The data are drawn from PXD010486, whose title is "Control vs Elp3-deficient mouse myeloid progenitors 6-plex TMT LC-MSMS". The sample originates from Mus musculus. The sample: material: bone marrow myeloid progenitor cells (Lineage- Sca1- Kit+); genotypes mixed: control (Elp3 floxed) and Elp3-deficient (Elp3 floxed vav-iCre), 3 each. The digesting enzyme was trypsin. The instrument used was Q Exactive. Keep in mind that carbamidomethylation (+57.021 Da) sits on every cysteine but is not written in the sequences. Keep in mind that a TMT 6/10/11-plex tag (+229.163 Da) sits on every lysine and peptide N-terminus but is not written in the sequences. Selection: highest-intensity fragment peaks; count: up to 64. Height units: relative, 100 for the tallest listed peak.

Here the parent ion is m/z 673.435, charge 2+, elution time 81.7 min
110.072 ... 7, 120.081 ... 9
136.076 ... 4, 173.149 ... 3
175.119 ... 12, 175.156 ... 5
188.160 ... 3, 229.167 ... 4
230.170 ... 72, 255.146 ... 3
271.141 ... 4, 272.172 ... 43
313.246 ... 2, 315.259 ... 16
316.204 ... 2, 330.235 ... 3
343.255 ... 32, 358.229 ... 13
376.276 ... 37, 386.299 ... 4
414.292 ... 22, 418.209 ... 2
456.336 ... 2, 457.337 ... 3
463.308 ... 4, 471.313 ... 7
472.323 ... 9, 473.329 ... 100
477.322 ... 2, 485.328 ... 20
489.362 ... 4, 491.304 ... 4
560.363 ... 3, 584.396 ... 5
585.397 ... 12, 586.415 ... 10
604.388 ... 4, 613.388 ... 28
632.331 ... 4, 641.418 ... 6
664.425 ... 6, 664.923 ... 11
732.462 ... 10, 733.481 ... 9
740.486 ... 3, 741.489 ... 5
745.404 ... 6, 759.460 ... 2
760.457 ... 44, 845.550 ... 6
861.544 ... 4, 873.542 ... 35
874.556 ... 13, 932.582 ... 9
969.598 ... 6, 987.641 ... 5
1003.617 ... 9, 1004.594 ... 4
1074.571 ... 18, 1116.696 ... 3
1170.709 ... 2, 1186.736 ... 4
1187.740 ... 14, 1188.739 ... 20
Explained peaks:
  120.08 F immonium
  230.17 intact tag
  271.14 internal AAQ
  315.26 a1
  343.26 b1
  376.28 y1
  386.30 a2
  414.29 b2
  418.21 internal AAQF
  457.34 a3
  473.33 y2
  485.33 b3
  585.40 a4
  586.42 y3
  613.39 b4
  664.43 p-H2O 2+
  664.92 p-NH3 2+
  732.46 a5
  733.48 y4
  760.46 b5
  845.55 a6
  861.54 y5
  873.54 b6
  932.58 y6
  1003.62 y7
Candidates:
  LAAQFIPK	99%
Bond coverage: 7 of 7; Measured neutral mass: 1344.855 Da
Probable second peptide in the scan: QILGVIDK/2 at m/z 672.44, with b2 471.31, y2 491.30, b3 584.40, y3 604.39, b4 641.42, b5 740.49